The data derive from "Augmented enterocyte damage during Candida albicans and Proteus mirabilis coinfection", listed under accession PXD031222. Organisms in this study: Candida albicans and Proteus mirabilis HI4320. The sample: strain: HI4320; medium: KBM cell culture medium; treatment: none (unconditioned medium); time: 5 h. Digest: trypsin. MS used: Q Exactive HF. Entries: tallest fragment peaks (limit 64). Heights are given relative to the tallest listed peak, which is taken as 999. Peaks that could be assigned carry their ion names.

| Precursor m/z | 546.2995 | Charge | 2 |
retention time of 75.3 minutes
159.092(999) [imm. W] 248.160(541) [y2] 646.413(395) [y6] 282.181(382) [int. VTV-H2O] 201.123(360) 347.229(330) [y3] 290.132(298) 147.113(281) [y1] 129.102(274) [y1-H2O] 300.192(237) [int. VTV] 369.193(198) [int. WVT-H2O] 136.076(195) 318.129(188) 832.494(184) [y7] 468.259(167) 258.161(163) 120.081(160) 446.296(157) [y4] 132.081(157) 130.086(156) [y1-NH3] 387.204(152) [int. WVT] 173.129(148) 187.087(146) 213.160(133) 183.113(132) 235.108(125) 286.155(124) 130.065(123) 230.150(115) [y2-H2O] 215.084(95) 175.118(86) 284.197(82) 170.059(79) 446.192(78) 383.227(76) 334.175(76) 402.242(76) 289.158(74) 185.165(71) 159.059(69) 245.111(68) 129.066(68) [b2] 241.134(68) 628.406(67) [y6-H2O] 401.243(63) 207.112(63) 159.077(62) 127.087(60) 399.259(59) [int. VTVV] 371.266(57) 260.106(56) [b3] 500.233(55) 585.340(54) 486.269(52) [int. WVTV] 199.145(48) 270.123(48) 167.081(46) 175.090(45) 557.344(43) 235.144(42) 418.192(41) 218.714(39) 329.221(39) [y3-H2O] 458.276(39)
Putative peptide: GAMWVTVVTK 0.99
Formula: C50H82N12O13S
Intensity explained: 52%
Bonds covered: 7 of 9
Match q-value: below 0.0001
Precursor neutral mass: 1090.584 Da